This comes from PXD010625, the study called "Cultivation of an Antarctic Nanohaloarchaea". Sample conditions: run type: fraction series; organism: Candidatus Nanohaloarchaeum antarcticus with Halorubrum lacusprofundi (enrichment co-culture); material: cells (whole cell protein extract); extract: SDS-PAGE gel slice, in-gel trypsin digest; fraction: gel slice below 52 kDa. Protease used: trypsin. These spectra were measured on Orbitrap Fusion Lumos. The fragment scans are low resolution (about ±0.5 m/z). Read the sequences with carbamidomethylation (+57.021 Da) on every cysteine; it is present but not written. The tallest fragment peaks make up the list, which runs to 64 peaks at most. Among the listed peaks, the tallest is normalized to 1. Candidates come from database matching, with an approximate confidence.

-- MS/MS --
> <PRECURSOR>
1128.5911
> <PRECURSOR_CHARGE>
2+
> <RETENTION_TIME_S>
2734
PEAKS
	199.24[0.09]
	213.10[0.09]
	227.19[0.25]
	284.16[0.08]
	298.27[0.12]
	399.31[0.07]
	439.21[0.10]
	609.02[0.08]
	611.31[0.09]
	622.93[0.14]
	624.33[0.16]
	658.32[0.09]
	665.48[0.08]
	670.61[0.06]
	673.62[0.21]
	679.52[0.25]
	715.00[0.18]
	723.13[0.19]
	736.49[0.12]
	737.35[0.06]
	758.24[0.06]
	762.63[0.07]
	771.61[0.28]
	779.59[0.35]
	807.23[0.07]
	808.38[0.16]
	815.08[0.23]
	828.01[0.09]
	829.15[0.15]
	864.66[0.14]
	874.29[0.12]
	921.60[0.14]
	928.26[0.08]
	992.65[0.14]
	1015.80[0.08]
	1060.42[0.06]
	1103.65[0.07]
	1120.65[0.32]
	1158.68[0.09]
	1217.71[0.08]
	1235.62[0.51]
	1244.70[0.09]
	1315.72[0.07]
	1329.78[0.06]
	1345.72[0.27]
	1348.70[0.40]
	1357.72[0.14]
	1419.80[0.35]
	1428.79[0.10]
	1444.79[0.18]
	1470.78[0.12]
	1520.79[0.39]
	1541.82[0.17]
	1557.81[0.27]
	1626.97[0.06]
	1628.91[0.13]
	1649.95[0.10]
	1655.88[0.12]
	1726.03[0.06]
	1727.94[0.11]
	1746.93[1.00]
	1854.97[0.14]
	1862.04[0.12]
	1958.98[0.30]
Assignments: nothing assigned
Rank 1: unassigned
Measured neutral mass: 2255.168 Da